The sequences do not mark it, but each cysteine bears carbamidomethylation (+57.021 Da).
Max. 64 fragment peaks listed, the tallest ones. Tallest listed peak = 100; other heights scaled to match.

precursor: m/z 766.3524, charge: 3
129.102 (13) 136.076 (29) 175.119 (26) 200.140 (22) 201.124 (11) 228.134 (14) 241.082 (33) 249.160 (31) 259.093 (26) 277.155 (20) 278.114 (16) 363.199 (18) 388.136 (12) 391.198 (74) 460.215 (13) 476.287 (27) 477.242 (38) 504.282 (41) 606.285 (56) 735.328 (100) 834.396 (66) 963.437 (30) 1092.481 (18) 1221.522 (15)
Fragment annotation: 175.119 y1 +R, 363.199 y3 +ST, 477.242 y4 +N, 606.285 y5 +E, 735.328 y6 +E, 834.396 y7 +V, 963.437 y8 +E, 1092.481 y9 +E, 1221.522 y10 +E, 277.155 b2 +LY, 391.198 b3 +N, 504.282 b4 +I, 460.215 y4-17, 249.160 a2, 476.287 a4, 200.140 int. NI-28, 201.124 int. IS, 228.134 int. NI, 241.082 int. EE-18, 259.093 int. EE, 278.114 int. YN, 388.136 int. EEE, 136.076 imm Y
Candidate: LYNIISNEEEEEVEENSTR
Confidence: 99%
Modified residues: none | Theoretical neutral mass: 2296.0343 Da | Mass error: +0.5 ppm | Share of listed intensity explained: 98% | From protein: General vesicular transport factor p115 (USO1, O60763) | Position in protein: 86-104 | Protein's organism: Homo sapiens | Observed mass: 2296.035 Da

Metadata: The specimen is from Homo sapiens. Conditions of this sample: clinical group: histologically normal; time: fetal; material: liver; extract: basic reversed-phase peptide fractionation; method: basic reversed-phase fractionation, LTQ Orbitrap Elite; fraction: 01. Method used for fragmentation: HCD.